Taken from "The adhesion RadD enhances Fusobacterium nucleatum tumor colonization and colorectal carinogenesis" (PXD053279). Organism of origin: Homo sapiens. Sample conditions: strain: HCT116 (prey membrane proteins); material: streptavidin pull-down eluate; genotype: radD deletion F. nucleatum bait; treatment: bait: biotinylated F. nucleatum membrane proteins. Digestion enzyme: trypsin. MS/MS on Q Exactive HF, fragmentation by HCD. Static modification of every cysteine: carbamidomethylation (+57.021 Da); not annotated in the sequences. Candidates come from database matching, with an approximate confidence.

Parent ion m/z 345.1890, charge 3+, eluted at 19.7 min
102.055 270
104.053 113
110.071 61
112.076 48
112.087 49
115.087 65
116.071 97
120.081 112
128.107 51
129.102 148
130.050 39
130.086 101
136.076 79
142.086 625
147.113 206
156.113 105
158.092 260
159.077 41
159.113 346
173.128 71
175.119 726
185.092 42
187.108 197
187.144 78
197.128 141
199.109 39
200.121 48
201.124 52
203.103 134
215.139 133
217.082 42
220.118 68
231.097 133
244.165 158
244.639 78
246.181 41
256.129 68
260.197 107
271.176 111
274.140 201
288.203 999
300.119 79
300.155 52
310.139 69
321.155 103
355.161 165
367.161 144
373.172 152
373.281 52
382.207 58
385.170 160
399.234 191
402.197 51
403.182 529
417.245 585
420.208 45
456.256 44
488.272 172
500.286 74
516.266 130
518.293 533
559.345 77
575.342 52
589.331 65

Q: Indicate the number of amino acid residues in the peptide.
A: 9 residues long.

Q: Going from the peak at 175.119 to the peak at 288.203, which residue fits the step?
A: A gap of 113.084 fits leucine or isoleucine (L/I), residue mass 113.084.

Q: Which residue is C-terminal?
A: The residue is arginine (R).

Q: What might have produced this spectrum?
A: AETTLTELR - 99%

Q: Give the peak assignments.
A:
mz,ion
102.055,immonium E
112.087,immonium R-NH3
158.092,y1-NH3
175.119,y1
185.092,int. TT-H2O
187.144,int. TL-CO
197.128,int. TL-H2O
200.121,y3-H2O 2+
203.103,int. TT
215.139,int. TL
231.097,int. ET
271.176,y2-NH3
274.140,a3
288.203,y2
385.170,b4-H2O
399.234,y3-H2O
403.182,b4
417.245,y3
488.272,a5
500.286,y4-H2O
516.266,b5
518.293,y4